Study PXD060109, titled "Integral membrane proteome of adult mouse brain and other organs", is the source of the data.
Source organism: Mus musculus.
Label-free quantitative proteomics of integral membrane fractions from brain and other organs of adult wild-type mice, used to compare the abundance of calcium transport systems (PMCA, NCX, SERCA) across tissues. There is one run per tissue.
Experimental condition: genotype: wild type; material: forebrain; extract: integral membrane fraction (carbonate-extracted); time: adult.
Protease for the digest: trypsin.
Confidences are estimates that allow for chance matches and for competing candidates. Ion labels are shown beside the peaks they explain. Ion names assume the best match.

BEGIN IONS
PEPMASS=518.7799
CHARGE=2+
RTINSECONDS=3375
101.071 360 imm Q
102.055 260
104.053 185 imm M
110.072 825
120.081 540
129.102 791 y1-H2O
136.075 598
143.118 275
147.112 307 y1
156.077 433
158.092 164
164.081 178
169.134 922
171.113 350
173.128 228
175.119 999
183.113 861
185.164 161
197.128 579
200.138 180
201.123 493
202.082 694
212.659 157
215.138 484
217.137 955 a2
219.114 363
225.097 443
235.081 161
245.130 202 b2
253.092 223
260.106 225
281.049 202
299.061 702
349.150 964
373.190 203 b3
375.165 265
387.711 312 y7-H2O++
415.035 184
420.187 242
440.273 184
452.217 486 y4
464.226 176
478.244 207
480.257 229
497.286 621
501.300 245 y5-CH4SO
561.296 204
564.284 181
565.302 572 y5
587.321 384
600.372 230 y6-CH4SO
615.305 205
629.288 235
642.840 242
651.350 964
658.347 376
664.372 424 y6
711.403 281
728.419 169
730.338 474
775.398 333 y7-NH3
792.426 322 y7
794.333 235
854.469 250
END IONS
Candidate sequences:
- IMQVIAM[Oxidation]SK - high, 99%
Formula: C44H81N11O13S2; Theoretical neutral mass: 1035.5457 Da; Share of listed intensity explained: 24%; Cleavages seen: 5 of 8; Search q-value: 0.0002; Protein's organism: Mus musculus; Precursor neutral mass: 1035.545 Da; Residues whose order the peaks leave open: I1-M2, A6-S8